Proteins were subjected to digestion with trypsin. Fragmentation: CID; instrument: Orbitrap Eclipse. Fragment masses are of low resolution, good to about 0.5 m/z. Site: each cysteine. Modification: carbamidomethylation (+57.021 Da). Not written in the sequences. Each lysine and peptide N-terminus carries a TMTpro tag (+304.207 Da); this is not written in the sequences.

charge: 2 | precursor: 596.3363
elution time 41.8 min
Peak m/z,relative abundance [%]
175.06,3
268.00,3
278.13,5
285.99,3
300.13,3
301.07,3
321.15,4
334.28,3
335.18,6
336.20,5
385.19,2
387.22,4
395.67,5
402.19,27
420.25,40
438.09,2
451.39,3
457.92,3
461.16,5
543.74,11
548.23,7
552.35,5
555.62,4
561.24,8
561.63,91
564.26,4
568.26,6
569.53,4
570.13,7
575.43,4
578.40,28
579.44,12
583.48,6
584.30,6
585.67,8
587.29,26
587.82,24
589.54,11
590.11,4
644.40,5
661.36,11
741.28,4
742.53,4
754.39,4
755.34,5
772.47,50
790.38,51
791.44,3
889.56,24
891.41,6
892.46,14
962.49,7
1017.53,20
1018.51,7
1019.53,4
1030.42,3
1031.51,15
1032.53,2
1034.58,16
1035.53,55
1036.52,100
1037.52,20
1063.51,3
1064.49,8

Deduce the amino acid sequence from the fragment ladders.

Precursor record: m/z 596.3363 | charge 2+ | neutral mass 1190.658 Da.

Reading the y ions from the C-terminus, with water plus a proton (19.018) as the start:
y1 175.06: +156.04 = R
y3 402.19: +227.13 = a gap that could be A + R, or L/I + N, or Q + V
y? 772.47: +370.28 = an unassigned stretch
From: last y ion; to: whole peptide (MH+); difference: 419.20 = D with the terminal +304.21

b ions read from the N-terminal end; the starting point is a proton (1.007):
b1 420.25: +419.24 = D with the terminal +304.21
b2 548.23: +127.98 = Q
b3 661.36: +113.13 = L/I
b4 790.38: +129.02 = E
b5 889.56: +99.18 = V
b6 1017.53: +127.97 = Q
Beyond the last b ion, up to the whole peptide (MH+, less water): 156.12 = R

DQIEVQR, calculated mass 1190.658 Da, is the peptide that was matched. The ladders do not distinguish L from I.

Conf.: very strong, 99%
Peak annotations: b4 790.38, y6 772.47, b1 420.25, y3 402.19, prec-H2O++ 587.29, b5 889.56, b6 1017.53, b3 661.36, b6 13C 1018.51, b2 548.23, y6-NH3 755.34, y6-H2O 754.39, y1 175.06, b4 13C 791.44, y3-NH3 385.19